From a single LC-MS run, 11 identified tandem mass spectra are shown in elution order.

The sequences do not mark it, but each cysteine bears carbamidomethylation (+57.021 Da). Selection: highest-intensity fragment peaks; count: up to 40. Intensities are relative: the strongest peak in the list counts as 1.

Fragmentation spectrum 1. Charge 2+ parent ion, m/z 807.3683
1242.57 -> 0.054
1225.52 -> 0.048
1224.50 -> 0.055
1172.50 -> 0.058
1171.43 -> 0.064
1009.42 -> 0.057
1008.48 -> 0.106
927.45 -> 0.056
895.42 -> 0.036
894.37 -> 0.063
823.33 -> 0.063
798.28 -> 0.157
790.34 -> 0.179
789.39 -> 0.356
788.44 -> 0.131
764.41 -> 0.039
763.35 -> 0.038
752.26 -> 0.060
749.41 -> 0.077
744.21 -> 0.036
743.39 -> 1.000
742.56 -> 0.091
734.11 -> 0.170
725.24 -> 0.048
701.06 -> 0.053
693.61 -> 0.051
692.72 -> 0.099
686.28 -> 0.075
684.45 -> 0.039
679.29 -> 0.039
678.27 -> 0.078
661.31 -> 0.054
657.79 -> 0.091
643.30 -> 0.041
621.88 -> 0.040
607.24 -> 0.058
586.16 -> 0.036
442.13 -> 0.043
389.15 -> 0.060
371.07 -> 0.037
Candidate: DIAAAYNAHCHNQK with an M+1 precursor [0.99]
Calculated monoisotopic mass: 1611.7212 Da; Share of listed intensity explained: 33%; Protein match: Nonribosomal peptide synthetase DhbF (HNR31_002825, A0A7V9Z8P6); Observed mass: 1612.722 Da (M+1 peak)
What each peak is: y3 (389.15), b5 (442.13), y9++ (586.16), y10++ (621.88), y11++ (657.79), y5 (686.28), y12++ (692.72), b13++ (734.11), y13++ (749.41), y6 (823.33), y7 (894.37), y7 isotope (895.42), b9 (927.45), y8 (1008.48), y8 isotope (1009.42), y9 (1171.43), y9 isotope (1172.50), b11 (1224.50), y10 (1242.57)

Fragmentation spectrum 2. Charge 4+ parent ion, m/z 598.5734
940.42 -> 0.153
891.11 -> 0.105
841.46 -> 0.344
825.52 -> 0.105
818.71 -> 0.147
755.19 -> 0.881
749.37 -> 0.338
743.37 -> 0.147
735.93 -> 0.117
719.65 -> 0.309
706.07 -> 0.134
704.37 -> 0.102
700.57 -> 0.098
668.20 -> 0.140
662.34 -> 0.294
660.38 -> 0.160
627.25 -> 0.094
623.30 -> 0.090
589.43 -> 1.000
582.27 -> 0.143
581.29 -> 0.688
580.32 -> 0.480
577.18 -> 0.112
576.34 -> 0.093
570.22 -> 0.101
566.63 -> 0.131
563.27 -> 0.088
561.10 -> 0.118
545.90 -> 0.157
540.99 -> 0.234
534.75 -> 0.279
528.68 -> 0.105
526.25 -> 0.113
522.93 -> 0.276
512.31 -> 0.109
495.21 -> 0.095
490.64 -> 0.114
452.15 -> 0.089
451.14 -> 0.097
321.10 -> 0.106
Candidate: KGNIVVVDKDEHPRPDTTLEK with an M+1 precursor [0.99]
Calculated monoisotopic mass: 2389.2601 Da; Share of listed intensity explained: 32%; Protein match: acetyl-CoA C-acyltransferase (HNR31_001949, A0A7V9Z701); Observed mass: 2390.264 Da (M+1 peak)
What each peak is: b5-NH3 (495.21), b5 (512.31), y13+++ (522.93), b10++ (534.75), y14+++ (561.10), y16+++ (627.25), b12++ or b18+++ (668.20), y12++ (719.65), y19+++ (735.93), y20+++ (755.19), b8 (825.52), y16++ (940.42)

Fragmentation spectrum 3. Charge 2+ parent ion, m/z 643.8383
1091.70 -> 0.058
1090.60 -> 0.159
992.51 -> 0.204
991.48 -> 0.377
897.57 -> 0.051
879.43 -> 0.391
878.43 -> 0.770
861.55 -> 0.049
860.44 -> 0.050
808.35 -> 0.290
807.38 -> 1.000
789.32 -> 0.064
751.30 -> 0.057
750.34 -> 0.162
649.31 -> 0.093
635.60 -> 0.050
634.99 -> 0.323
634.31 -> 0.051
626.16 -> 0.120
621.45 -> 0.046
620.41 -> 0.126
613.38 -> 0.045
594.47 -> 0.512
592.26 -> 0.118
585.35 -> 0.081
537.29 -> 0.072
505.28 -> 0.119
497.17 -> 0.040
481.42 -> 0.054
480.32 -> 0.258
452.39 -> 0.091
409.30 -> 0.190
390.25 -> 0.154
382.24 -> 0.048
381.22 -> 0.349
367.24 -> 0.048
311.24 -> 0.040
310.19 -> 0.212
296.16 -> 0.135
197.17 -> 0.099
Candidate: VPVIAGTGSN[+0.9840]NTR [0.98]
Calculated monoisotopic mass: 1285.6626 Da; Precursor error: -0.5 ppm; Share of listed intensity explained: 90%; Protein match: 4-hydroxy-tetrahydrodipicolinate synthase (dapA, A0A7W0BWW7); Observed mass: 1285.662 Da
What each peak is: b2 (197.17), b3 (296.16), a4 (381.22), y3 (390.25), b4 (409.30), a5 (452.39), b5 (480.32), b5 isotope (481.42), y4 (505.28), b6 (537.29), y12-H2O++ (585.35), y5 (592.26), y12++ (594.47), b7-H2O (620.41), b7-H2O isotope (621.45), prec-H2O++ (634.99), y6 (649.31), y7 (750.34), y7 isotope (751.30), y8-H2O (789.32), y8 (807.38), y8 isotope (808.35), y9-H2O (860.44), y9 (878.43), y9 isotope (879.43), b10 (897.57), y10 (991.48), y10 isotope (992.51), y11 (1090.60), y11 isotope (1091.70)

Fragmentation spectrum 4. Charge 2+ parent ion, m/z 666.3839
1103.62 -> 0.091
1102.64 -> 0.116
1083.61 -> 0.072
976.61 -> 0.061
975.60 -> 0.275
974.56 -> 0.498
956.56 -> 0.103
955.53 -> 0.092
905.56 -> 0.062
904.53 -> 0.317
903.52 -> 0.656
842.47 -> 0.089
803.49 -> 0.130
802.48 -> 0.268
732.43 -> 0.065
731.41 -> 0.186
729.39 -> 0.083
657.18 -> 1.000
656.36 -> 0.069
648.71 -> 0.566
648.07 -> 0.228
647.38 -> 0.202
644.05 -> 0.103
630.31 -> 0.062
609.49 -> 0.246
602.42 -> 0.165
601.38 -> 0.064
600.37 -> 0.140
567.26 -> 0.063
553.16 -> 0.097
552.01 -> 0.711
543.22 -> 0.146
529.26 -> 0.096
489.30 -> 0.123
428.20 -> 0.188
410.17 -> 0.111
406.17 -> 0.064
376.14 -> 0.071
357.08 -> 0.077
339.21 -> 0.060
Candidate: IDKATAELLQTK with an M+1 precursor [0.99]
Calculated monoisotopic mass: 1329.7504 Da; Share of listed intensity explained: 77%; Protein match: C-terminal processing peptidase (HNR31_002556, A0A7W0BYJ1); Observed mass: 1330.753 Da (M+1 peak)
What each peak is: b3-H2O (339.21), y3 (376.14), b4-H2O (410.17), b4 (428.20), y4 (489.30), b5 (529.26), y10++ (552.01), b6 (600.37), b6 isotope (601.38), y5 (602.42), y11++ (609.49), prec-H2O++ (657.18), b7 (729.39), y6 (731.41), y6 isotope (732.43), y7 (802.48), y7 isotope (803.49), b8 (842.47), y8 (903.52), y8 isotope (904.53), b9 (955.53), y9-H2O (956.56), y9 (974.56), y9 isotope (975.60), b10 (1083.61), y10 (1102.64), y10 isotope (1103.62)

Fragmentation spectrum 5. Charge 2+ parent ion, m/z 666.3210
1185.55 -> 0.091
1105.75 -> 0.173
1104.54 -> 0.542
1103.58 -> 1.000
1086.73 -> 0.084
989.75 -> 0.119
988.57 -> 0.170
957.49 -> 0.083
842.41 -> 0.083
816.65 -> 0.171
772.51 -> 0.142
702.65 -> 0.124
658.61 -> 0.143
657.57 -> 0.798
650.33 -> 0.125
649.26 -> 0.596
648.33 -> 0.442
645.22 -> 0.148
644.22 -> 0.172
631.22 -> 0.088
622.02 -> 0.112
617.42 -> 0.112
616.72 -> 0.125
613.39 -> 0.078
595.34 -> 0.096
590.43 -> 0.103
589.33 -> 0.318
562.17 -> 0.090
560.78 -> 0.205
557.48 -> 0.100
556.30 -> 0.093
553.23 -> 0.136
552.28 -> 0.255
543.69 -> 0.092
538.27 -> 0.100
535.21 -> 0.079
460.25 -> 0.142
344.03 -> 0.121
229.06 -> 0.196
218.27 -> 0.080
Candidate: VEDGN[+0.9840]NIEEIAK [0.85]; or VEDGNN[+0.9840]IEEIAK [0.10]
The site of the modification is ambiguous.
Calculated monoisotopic mass: 1330.6252 Da; Precursor error: +1.7 ppm; Share of listed intensity explained: 56%; Protein match: Transketolase (HNR31_003258, A0A7V9Z9A5); Observed mass: 1330.627 Da
What each peak is for the leading candidate: y2 (218.27), b2 (229.06), b3 (344.03), y4 (460.25), y10++ (552.28), y5 (589.33), y5 isotope (590.43), b6-NH3 (613.39), y11++ (616.72), prec-H2O++ (657.57), y6 (702.65), y7 (816.65), y9 (988.57), y9 isotope (989.75), y10 (1103.58), y10 isotope (1104.54), b11 (1185.55)

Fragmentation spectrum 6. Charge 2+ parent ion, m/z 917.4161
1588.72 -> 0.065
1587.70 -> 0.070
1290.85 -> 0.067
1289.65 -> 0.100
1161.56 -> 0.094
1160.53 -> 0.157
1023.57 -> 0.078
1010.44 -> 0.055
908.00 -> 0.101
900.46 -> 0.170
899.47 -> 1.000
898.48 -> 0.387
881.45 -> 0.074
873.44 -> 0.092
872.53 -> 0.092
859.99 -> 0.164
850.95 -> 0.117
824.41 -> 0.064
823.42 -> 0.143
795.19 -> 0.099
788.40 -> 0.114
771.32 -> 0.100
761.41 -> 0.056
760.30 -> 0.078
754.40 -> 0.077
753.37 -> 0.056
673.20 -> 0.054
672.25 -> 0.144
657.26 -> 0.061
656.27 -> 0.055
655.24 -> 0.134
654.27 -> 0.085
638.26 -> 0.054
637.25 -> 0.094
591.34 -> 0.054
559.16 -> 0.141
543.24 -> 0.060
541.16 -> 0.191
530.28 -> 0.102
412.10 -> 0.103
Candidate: DENGKEHTVWFEDAR with an M+1 precursor [0.99]
Calculated monoisotopic mass: 1831.8125 Da; Share of listed intensity explained: 28%; Protein match: Spore germination protein (HNR31_003768, A0A7V9ZAC4); Observed mass: 1832.818 Da (M+1 peak)
What each peak is: y5 (637.25), b6-H2O (655.24), b11++ (672.25), y13++ (795.19), y6 (823.42), y6 isotope (824.41), prec-H2O++ (908.00), b9 (1010.44), y8 (1023.57), y9 (1160.53), y9 isotope (1161.56), y10 (1289.65), y10 isotope (1290.85), b13 (1587.70)

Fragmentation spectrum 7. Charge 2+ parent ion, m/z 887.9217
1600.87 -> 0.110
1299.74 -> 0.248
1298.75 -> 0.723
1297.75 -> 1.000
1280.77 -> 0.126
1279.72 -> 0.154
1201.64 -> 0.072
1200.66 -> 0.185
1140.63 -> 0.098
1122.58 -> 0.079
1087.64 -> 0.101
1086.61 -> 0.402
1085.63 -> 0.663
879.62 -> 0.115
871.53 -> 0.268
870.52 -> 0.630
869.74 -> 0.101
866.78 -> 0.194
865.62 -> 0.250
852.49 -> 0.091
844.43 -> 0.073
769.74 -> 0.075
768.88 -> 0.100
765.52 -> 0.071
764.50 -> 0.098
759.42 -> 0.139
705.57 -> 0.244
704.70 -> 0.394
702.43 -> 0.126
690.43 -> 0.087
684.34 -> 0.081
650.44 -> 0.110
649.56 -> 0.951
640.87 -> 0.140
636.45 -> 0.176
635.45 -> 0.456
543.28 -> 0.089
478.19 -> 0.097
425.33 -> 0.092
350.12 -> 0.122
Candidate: GYEQPN[+0.9840]GYTEPILHR [0.99]
Calculated monoisotopic mass: 1773.8322 Da; Precursor error: -1.9 ppm; Share of listed intensity explained: 70%; Protein match: Malate synthase G (glcB, A0A7V9Z887); Observed mass: 1773.829 Da
What each peak is: b3 (350.12), y3 (425.33), b4 (478.19), y9++ (543.28), y5 (635.45), y5 isotope (636.45), y11++ (649.56), b6 (690.43), y12-H2O++ (704.70), y6 (764.50), y13-H2O++ (768.88), y7 (865.62), y9 (1085.63), y9 isotope (1086.61), b10-H2O (1122.58), b10 (1140.63), y10 (1200.66), y10 isotope (1201.64), y11-H2O (1279.72), y11-H2O isotope (1280.77), y11 (1297.75), y11 isotope (1298.75), b14 (1600.87)

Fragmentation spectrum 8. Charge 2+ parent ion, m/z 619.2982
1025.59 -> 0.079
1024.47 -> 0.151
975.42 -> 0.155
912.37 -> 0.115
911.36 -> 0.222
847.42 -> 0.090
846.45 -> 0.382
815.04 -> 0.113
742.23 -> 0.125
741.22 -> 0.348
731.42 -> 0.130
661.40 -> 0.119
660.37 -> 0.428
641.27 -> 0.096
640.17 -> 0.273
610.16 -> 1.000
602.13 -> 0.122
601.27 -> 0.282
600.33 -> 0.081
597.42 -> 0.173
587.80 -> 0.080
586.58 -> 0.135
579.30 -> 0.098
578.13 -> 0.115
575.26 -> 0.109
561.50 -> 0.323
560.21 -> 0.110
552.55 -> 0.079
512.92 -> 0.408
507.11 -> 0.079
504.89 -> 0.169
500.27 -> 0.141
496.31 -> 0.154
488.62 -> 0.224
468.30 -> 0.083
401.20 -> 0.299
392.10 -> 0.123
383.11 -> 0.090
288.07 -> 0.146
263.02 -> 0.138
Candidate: FDEN[+0.9840]ACVIIR [0.99]
Calculated monoisotopic mass: 1236.5809 Da; Precursor error: +0.8 ppm; Share of listed intensity explained: 46%; Protein match: Large ribosomal subunit protein uL14 (rplN, A0A7V9Z9W2); Observed mass: 1236.582 Da
What each peak is: b2 (263.02), y2 (288.07), b3 (392.10), y3 (401.20), y4 (500.27), b4 (507.11), b5-H2O (560.21), b5 (578.13), prec-H2O++ (610.16), y5 (660.37), y5 isotope (661.40), y6 (731.42), y7 (846.45), y7 isotope (847.42), y8 (975.42)

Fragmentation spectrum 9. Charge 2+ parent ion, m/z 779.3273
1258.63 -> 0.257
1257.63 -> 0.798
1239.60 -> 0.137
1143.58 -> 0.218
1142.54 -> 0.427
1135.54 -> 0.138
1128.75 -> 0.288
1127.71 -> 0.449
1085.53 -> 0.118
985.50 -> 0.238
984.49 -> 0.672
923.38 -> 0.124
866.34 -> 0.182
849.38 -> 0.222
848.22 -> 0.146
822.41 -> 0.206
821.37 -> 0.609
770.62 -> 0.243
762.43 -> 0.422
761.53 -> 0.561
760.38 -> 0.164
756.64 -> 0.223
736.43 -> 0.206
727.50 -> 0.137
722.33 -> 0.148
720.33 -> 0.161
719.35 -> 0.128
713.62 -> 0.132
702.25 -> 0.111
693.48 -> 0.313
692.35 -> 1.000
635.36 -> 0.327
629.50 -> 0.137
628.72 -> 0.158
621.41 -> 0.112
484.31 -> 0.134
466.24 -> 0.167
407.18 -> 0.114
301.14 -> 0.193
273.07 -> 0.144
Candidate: NWN[+0.9840]GTYEGPMTMR [0.98]
Calculated monoisotopic mass: 1556.6388 Da; Precursor error: +0.8 ppm; Share of listed intensity explained: 65%; Protein match: Penicillin-binding protein 1A (HNR31_001846, A0A7V9Z6S8); Observed mass: 1556.640 Da
What each peak is: a2 (273.07), b2 (301.14), y3 (407.18), y5 (635.36), y6 (692.35), y6 isotope (693.48), b6-H2O (719.35), b6-NH3 (720.33), y12++ (722.33), prec-H2O++ (770.62), y7 (821.37), y7 isotope (822.41), b7-NH3 (849.38), b7 (866.34), b8 (923.38), y8 (984.49), y8 isotope (985.50), y9 (1085.53), y10 (1142.54), y10 isotope (1143.58), y11-H2O (1239.60), y11 (1257.63), y11 isotope (1258.63)

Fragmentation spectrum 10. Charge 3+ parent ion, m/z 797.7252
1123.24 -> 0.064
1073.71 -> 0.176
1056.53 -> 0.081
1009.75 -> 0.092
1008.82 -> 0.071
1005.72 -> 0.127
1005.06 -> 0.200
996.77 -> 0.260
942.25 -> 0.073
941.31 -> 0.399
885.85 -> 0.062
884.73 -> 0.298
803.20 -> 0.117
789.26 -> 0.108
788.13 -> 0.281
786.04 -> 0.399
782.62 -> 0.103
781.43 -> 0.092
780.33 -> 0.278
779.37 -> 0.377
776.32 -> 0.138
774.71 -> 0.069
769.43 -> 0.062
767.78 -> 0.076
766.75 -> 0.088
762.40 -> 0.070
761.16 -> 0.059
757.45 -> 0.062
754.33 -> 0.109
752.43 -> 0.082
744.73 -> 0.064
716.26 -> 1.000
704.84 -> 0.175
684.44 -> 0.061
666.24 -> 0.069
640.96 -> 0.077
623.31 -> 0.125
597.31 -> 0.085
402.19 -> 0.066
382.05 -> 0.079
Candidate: MIHQIYPQVSHDFQYELNK with an M+1 precursor [0.99]
Calculated monoisotopic mass: 2389.1525 Da; Share of listed intensity explained: 56%; Protein match: 6-carboxy-5,6,7,8-tetrahydropterin synthase (HNR31_001006, A0A7W0BX64); Observed mass: 2390.154 Da (M+1 peak)
What each peak is: b3 (382.05), y9++ (597.31), b5 (623.31), y10++ (640.96), y5 (666.24), y17+++ or b12-H2O++ (716.26), y12++ (754.33), y6-H2O (776.32), b6 (786.04), y13++ (803.20), y14++ (884.73), y7 (941.31), y7 isotope (942.25), y16++ (1005.06), b16++ (1008.82), y8 or b17-H2O++ (1056.53), y17++ (1073.71)

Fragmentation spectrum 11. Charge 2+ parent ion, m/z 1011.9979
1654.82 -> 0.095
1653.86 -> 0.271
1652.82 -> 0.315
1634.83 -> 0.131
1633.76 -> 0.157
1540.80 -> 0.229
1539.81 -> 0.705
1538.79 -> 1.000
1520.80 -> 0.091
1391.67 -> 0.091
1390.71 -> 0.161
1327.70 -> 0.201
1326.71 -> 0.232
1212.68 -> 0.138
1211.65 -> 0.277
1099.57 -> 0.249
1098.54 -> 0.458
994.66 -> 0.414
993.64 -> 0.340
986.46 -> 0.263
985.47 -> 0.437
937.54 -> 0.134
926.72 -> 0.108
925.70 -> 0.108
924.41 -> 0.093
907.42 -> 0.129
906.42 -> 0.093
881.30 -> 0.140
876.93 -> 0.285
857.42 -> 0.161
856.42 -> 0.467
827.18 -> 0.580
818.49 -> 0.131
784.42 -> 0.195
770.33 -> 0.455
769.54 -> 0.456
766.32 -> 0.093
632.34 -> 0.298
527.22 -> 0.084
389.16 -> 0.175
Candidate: GNVVNPDDIIESHGADTLR with an M+1 precursor [0.99]
Calculated monoisotopic mass: 2020.9814 Da; Share of listed intensity explained: 75%; Protein match: Leucine--tRNA ligase (leuS, A0A7W0BWU9); Observed mass: 2021.981 Da (M+1 peak)
What each peak is: y3 (389.16), y6 (632.34), y7 (769.54), y15++ (827.18), y8 (856.42), y8 isotope (857.42), y16++ (876.93), b9-H2O (906.42), b9-NH3 (907.42), b9 (924.41), y9 (985.47), y9 isotope (986.46), y10 (1098.54), y10 isotope (1099.57), y11 (1211.65), y11 isotope (1212.68), y12 (1326.71), y12 isotope (1327.70), b13 (1390.71), b13 isotope (1391.67), y14-H2O (1520.80), y14 (1538.79), y14 isotope (1539.81), b16 (1633.76), y15 (1652.82), y15 isotope (1653.86)

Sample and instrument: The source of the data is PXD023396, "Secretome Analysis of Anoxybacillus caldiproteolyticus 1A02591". Sample: Thermaerobacillus caldiproteolyticus. Culture supernatant after 12 h at 55°C in casein medium; proteins precipitated with TCA/acetone, denatured in guanidine-HCl, reduced, alkylated, trypsin digested, ZipTip C18 desalted; LC-MS/MS on LTQ Orbitrap Elite. The sample: strain: 1A02591; material: culture supernatant (secretome); medium: casein medium (0.3% casein, 0.2% yeast extract, artificial seawater, pH 7.5); time: 12 h growth at 55°C; extract: TCA/acetone precipitated proteins, trypsin digest; genome: JAEILW000000000. Protein digestion was performed with trypsin. MS/MS on LTQ Orbitrap Elite, fragmentation by CID. Fragment masses are of low resolution, good to about 0.5 m/z.